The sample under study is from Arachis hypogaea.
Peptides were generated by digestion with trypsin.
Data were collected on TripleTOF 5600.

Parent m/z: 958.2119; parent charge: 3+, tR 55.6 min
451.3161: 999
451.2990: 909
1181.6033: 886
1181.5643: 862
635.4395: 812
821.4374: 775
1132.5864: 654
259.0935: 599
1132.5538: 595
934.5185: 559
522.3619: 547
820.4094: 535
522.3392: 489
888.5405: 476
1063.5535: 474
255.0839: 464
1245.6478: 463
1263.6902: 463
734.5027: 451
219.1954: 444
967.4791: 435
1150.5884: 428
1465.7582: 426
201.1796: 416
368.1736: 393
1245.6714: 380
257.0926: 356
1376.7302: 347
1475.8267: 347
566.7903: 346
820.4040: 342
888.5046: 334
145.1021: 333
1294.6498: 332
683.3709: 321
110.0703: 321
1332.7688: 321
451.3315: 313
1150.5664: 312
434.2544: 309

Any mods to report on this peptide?
Yes. What should be reported: an iTRAQ 8-plex tag on the N-terminus and an iTRAQ 8-plex tag on K21.

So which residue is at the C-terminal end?
Lysine, symbol K.

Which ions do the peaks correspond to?
mz,ion
434.2544,b1+
451.3161,y1+
522.3619,y2+
635.4395,y3+
734.5027,y4+
821.4374,b5+
934.5185,b6+
1063.5535,b7+
1132.5864,b8-H2O+
1150.5884,b8+
1245.6714,b9-H2O+
1263.6902,b9+
1376.7302,b10+
1475.8267,b11+

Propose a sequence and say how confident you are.
(+304.21)-EASQTLESILVSGEQDFVIAK(+304.21) 99%